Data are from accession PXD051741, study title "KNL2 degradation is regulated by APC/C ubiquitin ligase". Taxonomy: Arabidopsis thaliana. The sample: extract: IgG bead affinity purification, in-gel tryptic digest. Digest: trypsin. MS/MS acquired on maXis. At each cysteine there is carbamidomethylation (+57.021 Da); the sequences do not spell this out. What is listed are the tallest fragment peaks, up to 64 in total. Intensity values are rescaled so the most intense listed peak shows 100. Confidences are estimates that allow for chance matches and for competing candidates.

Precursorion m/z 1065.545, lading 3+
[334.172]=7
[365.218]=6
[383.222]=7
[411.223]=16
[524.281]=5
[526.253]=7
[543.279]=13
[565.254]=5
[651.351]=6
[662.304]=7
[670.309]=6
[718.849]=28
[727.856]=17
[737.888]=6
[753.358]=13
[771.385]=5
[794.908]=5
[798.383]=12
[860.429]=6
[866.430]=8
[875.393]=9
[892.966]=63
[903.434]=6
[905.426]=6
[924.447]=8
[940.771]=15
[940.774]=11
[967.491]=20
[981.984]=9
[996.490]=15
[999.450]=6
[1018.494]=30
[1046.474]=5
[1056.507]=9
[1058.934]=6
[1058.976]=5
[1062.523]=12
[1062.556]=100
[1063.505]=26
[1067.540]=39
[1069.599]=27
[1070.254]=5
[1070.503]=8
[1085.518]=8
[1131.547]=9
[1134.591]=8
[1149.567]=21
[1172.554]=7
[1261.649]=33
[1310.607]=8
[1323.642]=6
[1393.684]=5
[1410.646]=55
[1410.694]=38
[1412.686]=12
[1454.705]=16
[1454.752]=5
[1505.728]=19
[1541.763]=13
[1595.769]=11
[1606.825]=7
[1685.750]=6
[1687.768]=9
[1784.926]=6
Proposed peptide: FIDEGTVVHGNQIPVNNVQAPVNTYQAAAK (60%) or other (40%)
Neutral mass: 3193.613 Da
Matched peaks: 651.351 is y6, 866.430 is y8 +NT, 1062.556 is y10 +PV, 1261.649 is y12 +QA, 737.888 is y14^2 +NV, 794.908 is y15^2 +N, 1784.926 is y17 +PV, 892.966 is y17^2, 1410.694 is b13, 1606.825 is b15 +PV, 967.491 is b18^2 +NNV, 1393.684 is b13-17, 524.281 is internal-PVNNV